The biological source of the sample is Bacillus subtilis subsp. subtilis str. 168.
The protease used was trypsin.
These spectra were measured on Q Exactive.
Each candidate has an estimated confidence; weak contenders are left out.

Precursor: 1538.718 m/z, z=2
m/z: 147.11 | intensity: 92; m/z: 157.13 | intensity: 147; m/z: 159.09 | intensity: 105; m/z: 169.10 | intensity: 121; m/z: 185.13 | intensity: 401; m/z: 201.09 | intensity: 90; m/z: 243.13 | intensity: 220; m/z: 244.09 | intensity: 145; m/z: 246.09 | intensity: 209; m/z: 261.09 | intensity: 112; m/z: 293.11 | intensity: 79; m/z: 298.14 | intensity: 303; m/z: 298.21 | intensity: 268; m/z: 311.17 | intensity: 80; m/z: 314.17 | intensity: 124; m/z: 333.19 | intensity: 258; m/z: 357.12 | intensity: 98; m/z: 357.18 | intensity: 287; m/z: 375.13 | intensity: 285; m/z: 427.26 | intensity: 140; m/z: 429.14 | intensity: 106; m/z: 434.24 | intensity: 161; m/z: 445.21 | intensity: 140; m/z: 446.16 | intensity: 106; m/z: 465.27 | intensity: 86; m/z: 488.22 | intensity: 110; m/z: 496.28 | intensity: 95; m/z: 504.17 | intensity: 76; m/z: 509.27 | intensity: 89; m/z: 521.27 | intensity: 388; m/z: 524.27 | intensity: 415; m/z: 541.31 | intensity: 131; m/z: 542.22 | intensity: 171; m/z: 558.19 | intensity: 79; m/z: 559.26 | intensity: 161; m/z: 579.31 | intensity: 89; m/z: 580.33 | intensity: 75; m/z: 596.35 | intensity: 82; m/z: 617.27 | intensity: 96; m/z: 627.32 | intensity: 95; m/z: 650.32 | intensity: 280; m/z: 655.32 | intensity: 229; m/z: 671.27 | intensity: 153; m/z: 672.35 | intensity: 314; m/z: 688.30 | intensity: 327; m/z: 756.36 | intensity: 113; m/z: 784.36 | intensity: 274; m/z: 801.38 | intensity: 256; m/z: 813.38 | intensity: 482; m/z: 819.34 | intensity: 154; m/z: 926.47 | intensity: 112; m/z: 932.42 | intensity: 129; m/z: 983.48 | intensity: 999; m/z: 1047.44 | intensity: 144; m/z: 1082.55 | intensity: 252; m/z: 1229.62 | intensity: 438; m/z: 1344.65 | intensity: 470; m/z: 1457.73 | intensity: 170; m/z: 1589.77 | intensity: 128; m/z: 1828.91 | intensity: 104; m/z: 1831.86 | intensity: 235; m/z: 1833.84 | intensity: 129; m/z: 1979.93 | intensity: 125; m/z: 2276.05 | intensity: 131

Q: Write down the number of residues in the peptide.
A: The peptide has 27 residues.

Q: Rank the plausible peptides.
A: ALLENMEPAEFGGEMIDFVGLYESTWK
Confidence in the match: very high
Next best: none found

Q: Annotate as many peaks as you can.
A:
147.11,y1
157.13,a2
159.09,immonium W
169.10,PA internal
185.13,b2
201.09,AE internal
243.13,LE internal
244.09,EN internal
246.09,NM internal
261.09,ME internal
293.11,YE internal
298.14,EPA internal
298.21,b3
333.19,y2
357.12,ENM-18 internal
357.18,LEN internal
375.13,ENM internal
427.26,b4
434.24,y3
445.21,PAEF internal
488.22,LENM internal
504.17,ENME internal
521.27,y4
524.27,b5-17
650.32,y5
655.32,b6-17
784.36,b7-17
801.38,b7
813.38,y6
926.47,y7
983.48,y8
1082.55,y9
1229.62,y10
1344.65,y11
1457.73,y12
1831.86,y16
2276.05,y20

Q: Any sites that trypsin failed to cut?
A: Zero.

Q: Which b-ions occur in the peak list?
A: b2, b3, b4 and b7.

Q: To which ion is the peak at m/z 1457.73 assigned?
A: Ion y12 is the peak at m/z 1457.73: the last 12 residues (IDFVGLYESTWK), charge 1+.